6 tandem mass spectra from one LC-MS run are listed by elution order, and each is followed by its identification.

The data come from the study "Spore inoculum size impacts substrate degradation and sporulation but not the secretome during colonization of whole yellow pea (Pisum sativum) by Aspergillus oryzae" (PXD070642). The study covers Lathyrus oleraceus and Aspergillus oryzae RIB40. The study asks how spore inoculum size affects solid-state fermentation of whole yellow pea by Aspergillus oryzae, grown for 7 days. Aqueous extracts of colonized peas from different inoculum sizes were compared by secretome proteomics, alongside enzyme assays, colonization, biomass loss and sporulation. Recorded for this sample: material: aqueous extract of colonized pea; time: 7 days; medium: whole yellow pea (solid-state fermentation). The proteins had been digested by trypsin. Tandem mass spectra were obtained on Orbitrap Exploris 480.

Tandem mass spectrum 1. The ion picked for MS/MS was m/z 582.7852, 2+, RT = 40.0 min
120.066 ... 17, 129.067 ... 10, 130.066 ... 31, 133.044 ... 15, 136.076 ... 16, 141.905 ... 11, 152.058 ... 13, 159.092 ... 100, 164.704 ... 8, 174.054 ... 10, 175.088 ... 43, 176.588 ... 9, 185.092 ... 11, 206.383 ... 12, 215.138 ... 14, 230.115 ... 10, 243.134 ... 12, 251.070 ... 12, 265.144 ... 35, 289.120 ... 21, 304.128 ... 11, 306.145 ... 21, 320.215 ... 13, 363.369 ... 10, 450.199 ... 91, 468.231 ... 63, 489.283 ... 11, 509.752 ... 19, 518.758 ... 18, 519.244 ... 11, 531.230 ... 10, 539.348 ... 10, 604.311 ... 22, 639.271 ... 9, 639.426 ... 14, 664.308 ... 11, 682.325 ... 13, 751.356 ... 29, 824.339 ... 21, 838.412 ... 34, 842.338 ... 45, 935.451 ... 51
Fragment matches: y5+ (489.283); y6+ (604.311); y8+ (838.412); y9+ (935.451); y9++ (468.231); y10++ (518.758); b2+ (129.067); b3+ (230.115); y10-H2O++ (509.752)
Candidate peptides:
  GATPSFDGSGLR	highly likely
Formula: C49H77N15O18 | Calculated monoisotopic mass: 1163.5571 Da | Species: Aspergillus oryzae | Order taken from the database: G1-A2, S5-F6, G8-R12

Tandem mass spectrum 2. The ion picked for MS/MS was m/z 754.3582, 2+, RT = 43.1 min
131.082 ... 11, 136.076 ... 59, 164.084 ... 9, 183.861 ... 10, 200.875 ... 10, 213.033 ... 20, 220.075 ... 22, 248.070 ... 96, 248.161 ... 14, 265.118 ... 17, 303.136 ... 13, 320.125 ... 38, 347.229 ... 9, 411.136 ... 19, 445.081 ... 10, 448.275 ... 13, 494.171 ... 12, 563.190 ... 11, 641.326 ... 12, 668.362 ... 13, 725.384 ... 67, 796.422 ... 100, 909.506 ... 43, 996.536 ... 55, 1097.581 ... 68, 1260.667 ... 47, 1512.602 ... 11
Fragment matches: y2+ (248.161); y3+ (347.229); y4+ (448.275); y6+ (668.362); y7+ (725.384); y8+ (796.422); y9+ (909.506); y10+ (996.536); y11+ (1097.581); b2+ (248.070); b3+ (411.136); b4-H2O+ (494.171); a2+ (220.075); internal YT (265.118); imm(Y) (136.076)
Candidate peptides:
  SC(cam)YTSIAGGYTVTK	almost certain
Formula: C65H102N16O23S | Calculated monoisotopic mass: 1506.7024 Da | Species: Aspergillus oryzae | Order taken from the database: S1-C2, G9-Y10, T13-K14

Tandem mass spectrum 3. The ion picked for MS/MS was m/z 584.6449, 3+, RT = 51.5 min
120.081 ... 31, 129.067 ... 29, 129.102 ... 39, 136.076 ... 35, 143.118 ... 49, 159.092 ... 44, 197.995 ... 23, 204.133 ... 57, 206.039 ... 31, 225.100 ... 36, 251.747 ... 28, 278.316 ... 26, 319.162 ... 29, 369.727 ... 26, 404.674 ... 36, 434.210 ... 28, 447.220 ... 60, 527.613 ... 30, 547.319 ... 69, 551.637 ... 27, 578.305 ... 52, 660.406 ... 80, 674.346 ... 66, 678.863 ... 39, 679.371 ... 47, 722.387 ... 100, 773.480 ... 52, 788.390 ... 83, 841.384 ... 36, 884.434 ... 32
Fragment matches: y5+ (547.319); y6+ (660.406); y7+ (773.480); y12++ (678.863); y13++ (722.387); y14+++ (527.613); b8+ (841.384); a2+ (143.118); precursor-H2O+++ (578.305); imm(F) (120.081)
Candidate peptides:
  VAHSPSFDHLIGTTLR at M+1	highly likely
Formula: C78H123N23O23 | Calculated monoisotopic mass: 1749.9162 Da | Species: Aspergillus oryzae | Order taken from the database: V1-A2, P5-D8, G12-R16

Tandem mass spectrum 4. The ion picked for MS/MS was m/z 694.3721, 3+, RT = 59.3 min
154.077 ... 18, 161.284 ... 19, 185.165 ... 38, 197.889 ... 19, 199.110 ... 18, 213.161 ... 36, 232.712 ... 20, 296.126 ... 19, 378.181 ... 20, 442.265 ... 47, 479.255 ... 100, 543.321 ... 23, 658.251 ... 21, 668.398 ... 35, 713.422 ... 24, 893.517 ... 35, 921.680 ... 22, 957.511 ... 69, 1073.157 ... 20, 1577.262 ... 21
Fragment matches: y4+ (442.265); y5+ (543.321); y7+ (713.422); y9+ (957.511); y9++ (479.255); b2+ (213.161); b7+ (668.398); y9-CH4SO+ (893.517); a2+ (185.165); internal TP (199.110)
Candidate peptides:
  LVLGDAVPESAAPM(ox)GLTPPTK at M+1	highly likely
Formula: C92H154N22O30S | Calculated monoisotopic mass: 2079.0922 Da | Species: Aspergillus oryzae | Order taken from the database: L1-V2, L3-V7, P8-A12, P13-M14, G15-L16, P18-K21

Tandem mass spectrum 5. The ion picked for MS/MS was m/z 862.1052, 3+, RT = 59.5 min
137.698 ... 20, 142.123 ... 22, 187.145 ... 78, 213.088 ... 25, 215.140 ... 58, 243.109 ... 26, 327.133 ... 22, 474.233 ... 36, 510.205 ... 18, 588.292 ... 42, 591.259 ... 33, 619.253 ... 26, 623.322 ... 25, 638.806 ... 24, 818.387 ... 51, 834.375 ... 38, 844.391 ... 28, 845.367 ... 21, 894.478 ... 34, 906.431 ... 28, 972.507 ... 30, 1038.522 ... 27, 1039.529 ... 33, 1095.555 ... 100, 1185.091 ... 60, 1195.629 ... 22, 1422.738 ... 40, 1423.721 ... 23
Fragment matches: y5+ (623.322); y8+ (894.478); y10+ (1038.522); y11+ (1095.555); y14+ (1422.738); y19++ (972.507); y23++ (1185.091); b2+ (215.140); a2+ (187.145); internal PD (213.088); internal NQ (243.109); internal PDN (327.133); y10+ 13C (1039.529)
Candidate peptides:
  LTPDNVGVDHIVEVGGSGTLNQSFK at M+1	highly likely
Formula: C112H179N31O39 | Calculated monoisotopic mass: 2582.2976 Da | Species: Aspergillus oryzae | Order taken from the database: L1-T2, P3-V6, G7-I11, V12-V14, G16-S17, G18-L20, N21-K25

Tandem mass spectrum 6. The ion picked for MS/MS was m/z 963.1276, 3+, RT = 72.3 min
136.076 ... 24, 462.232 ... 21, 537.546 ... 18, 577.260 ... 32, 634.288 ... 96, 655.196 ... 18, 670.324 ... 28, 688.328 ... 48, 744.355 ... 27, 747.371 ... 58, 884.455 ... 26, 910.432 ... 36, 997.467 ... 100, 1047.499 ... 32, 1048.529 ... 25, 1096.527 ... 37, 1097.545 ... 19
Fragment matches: y4+ (462.232); y5+ (577.260); y6+ (634.288); y7+ (747.371); y8+ (910.432); y9+ (997.467); y10+ (1096.527); b9+ (688.328); b11+ (884.455); b12+ (1047.499); b9-H2O+ (670.324); imm(Y) (136.076)
Candidate peptides:
  GVTGGGSATPVYPSTTDELVSYLGDSEAR at M+1	highly likely
Formula: C123H192N32O48 | Calculated monoisotopic mass: 2885.3567 Da | Species: Aspergillus oryzae | Order taken from the database: G1-T9, P10-V11, P13-L19, S26-R29